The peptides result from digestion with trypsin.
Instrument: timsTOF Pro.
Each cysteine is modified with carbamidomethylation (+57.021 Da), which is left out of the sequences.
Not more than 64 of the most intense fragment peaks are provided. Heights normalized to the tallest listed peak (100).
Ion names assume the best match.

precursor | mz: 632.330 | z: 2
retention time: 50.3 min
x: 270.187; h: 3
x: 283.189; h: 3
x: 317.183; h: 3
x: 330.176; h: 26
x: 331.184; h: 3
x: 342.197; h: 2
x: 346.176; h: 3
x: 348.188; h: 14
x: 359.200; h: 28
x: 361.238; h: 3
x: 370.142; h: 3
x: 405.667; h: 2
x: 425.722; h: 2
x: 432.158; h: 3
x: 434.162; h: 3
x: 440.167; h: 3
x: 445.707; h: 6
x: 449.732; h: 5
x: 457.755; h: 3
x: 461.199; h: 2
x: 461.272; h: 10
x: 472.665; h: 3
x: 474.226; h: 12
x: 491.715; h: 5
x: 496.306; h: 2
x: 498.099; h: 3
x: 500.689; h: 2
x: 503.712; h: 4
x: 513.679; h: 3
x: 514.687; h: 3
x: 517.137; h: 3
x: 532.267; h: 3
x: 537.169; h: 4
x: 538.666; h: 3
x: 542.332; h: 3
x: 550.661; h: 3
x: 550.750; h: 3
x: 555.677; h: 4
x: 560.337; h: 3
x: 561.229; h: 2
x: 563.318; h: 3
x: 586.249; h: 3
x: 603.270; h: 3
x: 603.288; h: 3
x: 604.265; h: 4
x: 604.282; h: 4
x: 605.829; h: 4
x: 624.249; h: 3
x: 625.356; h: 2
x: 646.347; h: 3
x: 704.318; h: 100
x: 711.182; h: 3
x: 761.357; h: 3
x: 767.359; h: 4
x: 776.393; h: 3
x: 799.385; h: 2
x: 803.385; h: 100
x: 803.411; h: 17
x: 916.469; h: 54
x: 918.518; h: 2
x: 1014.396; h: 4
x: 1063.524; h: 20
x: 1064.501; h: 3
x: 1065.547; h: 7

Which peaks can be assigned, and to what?
330.176,b3-H2O
348.188,b3
359.200,y3
449.732,y8-H2O(2+)
461.272,b4
474.226,y4
532.267,y9(2+)
542.332,b5-H2O
560.337,b5
586.249,y5-NH3
603.270,y5
704.318,y6
803.385,y7
916.469,y8
1063.524,y9

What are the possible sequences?
VTFLVTEDPSR
Confidence: 0.99
Also possible: none close